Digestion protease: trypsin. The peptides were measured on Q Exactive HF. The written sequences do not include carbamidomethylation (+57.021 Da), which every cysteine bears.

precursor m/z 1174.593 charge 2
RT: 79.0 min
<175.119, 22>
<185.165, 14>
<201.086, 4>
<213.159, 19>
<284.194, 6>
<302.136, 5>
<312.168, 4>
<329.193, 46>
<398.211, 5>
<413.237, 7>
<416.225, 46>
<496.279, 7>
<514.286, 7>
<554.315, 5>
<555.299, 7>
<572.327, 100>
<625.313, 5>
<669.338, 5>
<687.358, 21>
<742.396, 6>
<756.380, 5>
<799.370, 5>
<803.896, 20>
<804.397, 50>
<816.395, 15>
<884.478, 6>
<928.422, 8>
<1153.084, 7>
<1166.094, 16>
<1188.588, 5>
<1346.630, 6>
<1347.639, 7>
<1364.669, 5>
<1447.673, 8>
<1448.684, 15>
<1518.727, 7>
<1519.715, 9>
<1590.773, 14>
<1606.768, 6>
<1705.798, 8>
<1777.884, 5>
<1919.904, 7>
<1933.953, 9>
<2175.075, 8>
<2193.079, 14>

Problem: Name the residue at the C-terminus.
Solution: It is arginine (R).

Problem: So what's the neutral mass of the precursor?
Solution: By the relation M = (m/z − 1.00728) × 2, M is 2347.171 Da.

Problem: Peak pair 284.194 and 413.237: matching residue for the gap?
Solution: The gap comes to 129.043. The residue that fits is glutamate (E), residue mass 129.043.

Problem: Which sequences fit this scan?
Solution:
1. VLAETLDAATGTFLEEDRSPGR (99%)

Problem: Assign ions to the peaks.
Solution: 175.12 [y1]; 329.19 [y3]; 416.23 [y4]; 572.33 [y5]; 687.36 [y6]; 816.40 [y7]; 1606.77 [y15]; 803.90 [y15++]; 213.16 [b2]; 284.19 [b3]; 413.24 [b4]; 514.29 [b5]; 742.40 [b7]; 884.48 [b9]; 312.17 [y3-NH3]; 398.21 [y4-H2O]; 554.32 [y5-H2O]; 555.30 [y5-NH3]; 669.34 [y6-H2O]; 799.37 [y7-NH3]; 928.42 [y8-NH3]; 1346.63 [y12-NH3]; 1447.67 [y13-NH3]; 1518.73 [y14-NH3]; 496.28 [b5-H2O]; 185.17 [a2]; 201.09 [int. AE]; 302.14 [int. AET]; 1347.64 [y12-NH3 13C]

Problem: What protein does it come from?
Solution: NADP-dependent isocitrate dehydrogenase (NMQ05_05555, A0ACD4B8W8, Microbacterium maritypicum), residues 626 to 647 (other genes whose proteins hold it: 1).

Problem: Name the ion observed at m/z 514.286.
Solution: The identity of the m/z 514.286 peak is b5: the first 5 residues (VLAET), charge 1+.

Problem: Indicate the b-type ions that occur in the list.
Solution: b2, b3, b4, b5, b7 and b9.